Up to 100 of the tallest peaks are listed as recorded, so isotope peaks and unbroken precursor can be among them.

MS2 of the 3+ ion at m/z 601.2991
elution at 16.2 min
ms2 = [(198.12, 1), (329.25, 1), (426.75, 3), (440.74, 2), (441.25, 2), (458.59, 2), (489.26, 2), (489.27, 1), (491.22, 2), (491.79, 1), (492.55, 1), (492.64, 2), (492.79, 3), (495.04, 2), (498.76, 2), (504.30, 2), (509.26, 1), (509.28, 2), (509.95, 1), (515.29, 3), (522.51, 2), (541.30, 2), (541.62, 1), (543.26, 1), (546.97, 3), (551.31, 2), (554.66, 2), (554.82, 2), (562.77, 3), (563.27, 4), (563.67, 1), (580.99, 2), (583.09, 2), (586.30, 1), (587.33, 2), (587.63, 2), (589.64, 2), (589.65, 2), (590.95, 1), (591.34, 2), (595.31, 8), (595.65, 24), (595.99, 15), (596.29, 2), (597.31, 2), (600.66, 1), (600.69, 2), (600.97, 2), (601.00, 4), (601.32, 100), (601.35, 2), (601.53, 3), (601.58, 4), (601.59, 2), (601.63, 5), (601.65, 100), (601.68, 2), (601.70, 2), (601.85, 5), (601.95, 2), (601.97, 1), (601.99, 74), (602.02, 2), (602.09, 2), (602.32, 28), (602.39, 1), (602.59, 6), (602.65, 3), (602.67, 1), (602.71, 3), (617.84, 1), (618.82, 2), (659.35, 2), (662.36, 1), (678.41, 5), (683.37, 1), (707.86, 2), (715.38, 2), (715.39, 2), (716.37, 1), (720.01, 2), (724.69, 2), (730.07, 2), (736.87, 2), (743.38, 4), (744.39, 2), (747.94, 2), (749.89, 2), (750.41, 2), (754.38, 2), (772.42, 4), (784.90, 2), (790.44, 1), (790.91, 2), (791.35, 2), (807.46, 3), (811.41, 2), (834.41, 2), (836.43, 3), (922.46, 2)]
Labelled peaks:
b7^2 440.74
b9^2 562.77
precursor-18^3 595.65
y5 678.41
b6 743.38
b6 isotope 744.39
b12^2 754.38
y12^2 772.42
y6 807.46
y7 922.46
Proposed sequence: EELRSQHDEQVRLY 0.99
Elemental formula: C76H120N24O27 | Calculated mass: 1800.8755 Da | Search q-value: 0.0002 | Organism: Homo sapiens | Residues the ladder does not order: L3-Q6, Q10-R12, L13-Y14

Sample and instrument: The sample was sourced from Homo sapiens. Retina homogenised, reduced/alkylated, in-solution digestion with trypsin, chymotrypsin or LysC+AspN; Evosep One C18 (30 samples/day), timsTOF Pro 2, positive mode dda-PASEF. The sample: material: neural retina; clinical group: healthy (no visual impairment). Peptides were generated by digestion with chymotrypsin. Source instrument: timsTOF Pro 2. Low-resolution MS/MS; allow 0.5 m/z on fragment masses.